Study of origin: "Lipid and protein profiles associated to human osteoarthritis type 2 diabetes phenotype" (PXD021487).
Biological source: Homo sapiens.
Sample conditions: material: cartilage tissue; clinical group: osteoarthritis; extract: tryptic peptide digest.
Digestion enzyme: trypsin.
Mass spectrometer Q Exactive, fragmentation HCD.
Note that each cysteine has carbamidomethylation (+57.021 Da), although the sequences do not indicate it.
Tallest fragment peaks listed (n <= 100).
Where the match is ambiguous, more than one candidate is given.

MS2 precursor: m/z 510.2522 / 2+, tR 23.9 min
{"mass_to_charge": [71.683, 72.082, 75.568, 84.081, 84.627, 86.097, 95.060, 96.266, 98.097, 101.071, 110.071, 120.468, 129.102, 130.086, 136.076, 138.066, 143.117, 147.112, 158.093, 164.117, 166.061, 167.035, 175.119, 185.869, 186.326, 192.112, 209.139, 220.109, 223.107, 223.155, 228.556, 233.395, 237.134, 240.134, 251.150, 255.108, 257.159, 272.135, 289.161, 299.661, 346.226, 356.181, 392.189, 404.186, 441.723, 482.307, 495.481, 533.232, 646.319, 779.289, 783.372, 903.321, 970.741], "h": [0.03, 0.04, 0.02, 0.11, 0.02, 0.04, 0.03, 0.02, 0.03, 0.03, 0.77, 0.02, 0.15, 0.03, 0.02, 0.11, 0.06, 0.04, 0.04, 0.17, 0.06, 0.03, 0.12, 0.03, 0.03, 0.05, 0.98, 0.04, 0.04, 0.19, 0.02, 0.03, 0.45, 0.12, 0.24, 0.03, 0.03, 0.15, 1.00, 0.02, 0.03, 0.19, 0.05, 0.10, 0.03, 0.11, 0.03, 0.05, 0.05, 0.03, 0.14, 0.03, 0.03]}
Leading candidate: HVHLEN(deam)NR (confident, 99%)
Molecular formula: C42H66N16O14
Calculated monoisotopic mass: 1018.4944 Da
Precursor error: -4.5 ppm
From protein: Chondroadherin (CHAD, O15335)
Residues: 272-279
Organism: Homo sapiens
Assignments: 289.16: y2; 209.14: a2; 110.07: Imm-H; 237.13: b2; 251.15: internal-HL; 223.16: internal-HL-CO; 356.18: b3-H2O; 272.14: y2-NH3; 783.37: y6; 175.12: y1; 404.19: y3; 533.23: y4; 392.19: y6(2+); 646.32: y5; 86.10: Imm-L/I; 72.08: Imm-V; 158.09: y1-NH3; 441.72: y7(2+); 299.66: b5-H2O(2+)